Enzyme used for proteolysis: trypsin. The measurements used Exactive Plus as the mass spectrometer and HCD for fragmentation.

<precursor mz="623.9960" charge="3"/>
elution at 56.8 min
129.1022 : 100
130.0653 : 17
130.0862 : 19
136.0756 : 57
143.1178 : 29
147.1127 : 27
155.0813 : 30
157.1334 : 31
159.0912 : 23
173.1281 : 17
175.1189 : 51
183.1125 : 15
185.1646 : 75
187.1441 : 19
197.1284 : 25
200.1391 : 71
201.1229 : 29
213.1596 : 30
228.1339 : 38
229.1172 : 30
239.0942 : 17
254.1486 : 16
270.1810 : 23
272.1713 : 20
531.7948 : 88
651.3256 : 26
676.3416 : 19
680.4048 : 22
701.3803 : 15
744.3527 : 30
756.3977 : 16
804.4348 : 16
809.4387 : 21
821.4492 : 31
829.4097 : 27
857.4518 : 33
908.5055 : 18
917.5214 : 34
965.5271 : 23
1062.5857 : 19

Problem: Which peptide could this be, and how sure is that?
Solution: LVGLGEGPDDLKEFQPR
Confidence: high, 99%

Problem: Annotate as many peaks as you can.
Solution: 175.12 [y(1)], 185.16 [a(2)], 213.16 [b(2)], 228.13 [internal GLG], 270.18 [b(3)], 272.17 [y(2)], 651.33 [y(11)++], 676.34 [y(5)], 744.35 [y(13)++], 804.43 [y(6)], 829.41 [y(15)++], 917.52 [y(7)]

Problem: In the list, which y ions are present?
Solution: y1, y2, y5, y6, y7, y11, y13 and y15.

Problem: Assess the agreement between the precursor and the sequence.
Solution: Using the theoretical m/z of 623.9950, one obtains an error of +1.6 ppm.

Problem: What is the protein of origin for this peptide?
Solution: Signal recognition particle receptor FtsY (ftsY, Q2RJW2), residues 279 to 295 (not unique: other genes encoding it, 1).